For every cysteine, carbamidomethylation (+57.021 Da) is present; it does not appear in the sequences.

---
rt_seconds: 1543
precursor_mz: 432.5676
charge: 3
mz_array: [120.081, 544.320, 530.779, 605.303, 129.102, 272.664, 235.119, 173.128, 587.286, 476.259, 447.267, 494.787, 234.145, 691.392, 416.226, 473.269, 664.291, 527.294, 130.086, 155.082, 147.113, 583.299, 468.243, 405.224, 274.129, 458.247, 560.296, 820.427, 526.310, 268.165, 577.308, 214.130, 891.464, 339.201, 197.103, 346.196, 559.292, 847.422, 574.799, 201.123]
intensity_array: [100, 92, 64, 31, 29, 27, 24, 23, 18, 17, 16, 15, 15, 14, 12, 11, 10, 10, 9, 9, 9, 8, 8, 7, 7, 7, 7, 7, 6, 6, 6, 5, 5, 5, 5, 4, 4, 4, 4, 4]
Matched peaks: y1 +K = 147.11, y4 +SRG = 447.27, y5 +P = 544.32, y5^2 = 272.66, y6 +F = 691.39, y6^2 = 346.20, y7 +E = 820.43, y8 +A = 891.46, b2 +HP = 235.12, b4 +GI = 405.22, b5 +A = 476.26, b6 +E = 605.30, y1-18 = 129.10, y1-17 = 130.09, y5-18 = 526.31, y5-17 = 527.29, b3-18 = 274.13, b5-18 = 458.25, b6-18 = 587.29, a6 = 577.31, int(PG) = 155.08, int(RG) = 214.13, int(PGI) = 268.17, int(PGIA) = 339.20, int(PGIAE) = 468.24, imm(F) = 120.08
Proposed peptide: HPGIAEFPSRGK
Assignment confidence: almost certain, 99%
Other possibilities: none
Mass error: +2.1 ppm | Matched intensity: 72% | Bonds covered: 7 of 11 | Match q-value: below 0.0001 | From protein: Fibrinogen alpha chain (FGA, P02671) | Location: 564-575 | Species: Homo sapiens | Precursor neutral mass: 1294.681 Da | Specificity: one end was not made by the enzyme

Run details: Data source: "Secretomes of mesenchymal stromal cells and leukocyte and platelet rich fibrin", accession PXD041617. The sample originates from Homo sapiens. The study compares the secreted proteome of human bone marrow mesenchymal stromal cells with that of leukocyte- and platelet-rich fibrin, an established growth-factor therapy, in the context of wound healing and regeneration. Conditioned media from three donors per group were analysed by label-free quantitative proteomics, with an additional pooled sample per group. Protease: trypsin. The fragmentation method was HCD, and the measurements were made on LTQ Orbitrap Elite.